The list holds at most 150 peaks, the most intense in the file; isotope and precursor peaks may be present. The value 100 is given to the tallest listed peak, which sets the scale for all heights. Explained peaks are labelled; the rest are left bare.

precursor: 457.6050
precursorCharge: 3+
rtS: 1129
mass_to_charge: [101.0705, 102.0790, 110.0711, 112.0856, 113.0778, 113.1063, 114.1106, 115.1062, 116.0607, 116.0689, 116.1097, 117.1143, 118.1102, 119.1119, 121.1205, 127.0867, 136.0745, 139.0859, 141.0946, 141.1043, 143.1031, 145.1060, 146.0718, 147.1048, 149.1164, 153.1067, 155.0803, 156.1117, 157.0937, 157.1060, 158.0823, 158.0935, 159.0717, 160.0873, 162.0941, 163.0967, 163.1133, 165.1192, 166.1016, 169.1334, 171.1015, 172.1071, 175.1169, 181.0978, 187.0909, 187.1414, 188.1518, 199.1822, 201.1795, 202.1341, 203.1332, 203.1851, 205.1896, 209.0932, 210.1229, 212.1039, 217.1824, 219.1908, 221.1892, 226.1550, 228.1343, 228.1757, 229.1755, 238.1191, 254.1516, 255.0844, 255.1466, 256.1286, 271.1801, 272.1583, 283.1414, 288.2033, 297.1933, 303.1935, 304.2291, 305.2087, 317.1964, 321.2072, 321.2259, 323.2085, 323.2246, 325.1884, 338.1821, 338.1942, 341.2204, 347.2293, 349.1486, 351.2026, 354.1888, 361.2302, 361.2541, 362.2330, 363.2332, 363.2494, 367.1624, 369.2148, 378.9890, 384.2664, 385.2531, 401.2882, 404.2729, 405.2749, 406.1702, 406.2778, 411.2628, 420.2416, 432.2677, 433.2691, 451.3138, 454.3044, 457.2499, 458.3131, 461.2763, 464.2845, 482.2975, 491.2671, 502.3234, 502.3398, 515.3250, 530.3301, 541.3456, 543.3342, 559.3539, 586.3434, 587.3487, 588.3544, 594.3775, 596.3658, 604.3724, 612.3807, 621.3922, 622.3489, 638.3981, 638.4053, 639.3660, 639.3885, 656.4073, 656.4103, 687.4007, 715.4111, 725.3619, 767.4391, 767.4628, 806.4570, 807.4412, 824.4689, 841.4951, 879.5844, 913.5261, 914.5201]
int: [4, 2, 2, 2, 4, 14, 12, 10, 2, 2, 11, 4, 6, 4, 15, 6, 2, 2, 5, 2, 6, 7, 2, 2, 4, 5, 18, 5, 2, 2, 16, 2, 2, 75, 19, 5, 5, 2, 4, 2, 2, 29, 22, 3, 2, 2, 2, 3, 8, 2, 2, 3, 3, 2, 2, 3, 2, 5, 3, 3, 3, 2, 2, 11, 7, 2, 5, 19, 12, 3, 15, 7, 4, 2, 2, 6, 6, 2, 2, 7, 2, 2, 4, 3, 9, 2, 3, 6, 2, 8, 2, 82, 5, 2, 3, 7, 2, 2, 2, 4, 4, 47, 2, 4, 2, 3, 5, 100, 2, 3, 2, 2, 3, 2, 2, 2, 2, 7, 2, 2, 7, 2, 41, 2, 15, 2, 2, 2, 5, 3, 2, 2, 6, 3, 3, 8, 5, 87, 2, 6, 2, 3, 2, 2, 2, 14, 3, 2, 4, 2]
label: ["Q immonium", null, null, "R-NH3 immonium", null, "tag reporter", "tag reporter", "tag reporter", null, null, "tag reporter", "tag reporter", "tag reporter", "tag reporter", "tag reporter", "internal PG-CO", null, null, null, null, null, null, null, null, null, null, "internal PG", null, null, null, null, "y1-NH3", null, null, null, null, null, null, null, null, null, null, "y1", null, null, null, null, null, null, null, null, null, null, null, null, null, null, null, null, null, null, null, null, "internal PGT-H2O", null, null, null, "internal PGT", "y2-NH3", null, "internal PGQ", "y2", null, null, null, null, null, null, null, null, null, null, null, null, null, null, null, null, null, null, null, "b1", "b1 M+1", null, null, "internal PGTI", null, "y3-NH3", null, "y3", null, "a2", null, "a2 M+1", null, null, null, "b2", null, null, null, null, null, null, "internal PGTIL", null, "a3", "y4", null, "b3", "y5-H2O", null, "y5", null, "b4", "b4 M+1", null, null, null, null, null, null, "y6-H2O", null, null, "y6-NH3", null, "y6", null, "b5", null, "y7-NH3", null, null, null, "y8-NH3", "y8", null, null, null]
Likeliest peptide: (itraq8)-GAPGQPGTILR - 0.99
Mods: an iTRAQ 8-plex tag on the N-terminus; Formula: C53[13C]7H103N18[15N]O17; Mass error: -3.8 ppm; Share of listed intensity explained: 59%; Backbone bonds with an ion: 10 of 10; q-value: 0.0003; Source protein: Host cell factor 1 (Hcfc1, Q61191); Protein positions: 837-847; Organism: Mus musculus; Neutral mass: 1369.793 Da; Residues the ladder does not order: none

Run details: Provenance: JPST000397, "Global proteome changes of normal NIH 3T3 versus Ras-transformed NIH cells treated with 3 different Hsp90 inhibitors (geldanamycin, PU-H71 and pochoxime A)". The sample was sourced from Mus musculus. The sample: material: cultured fibroblast cells; time: 24 h treatment; medium: DMEM with 10% fetal bovine serum; mixed in run: normal NIH-3T3 and Ras-transformed NIH-3T3 cells treated with vehicle (DMSO), geldanamycin, PU-H71 or pochoxime A. Protease used: trypsin. The mass spectrometer used for acquisition was TripleTOF 5600.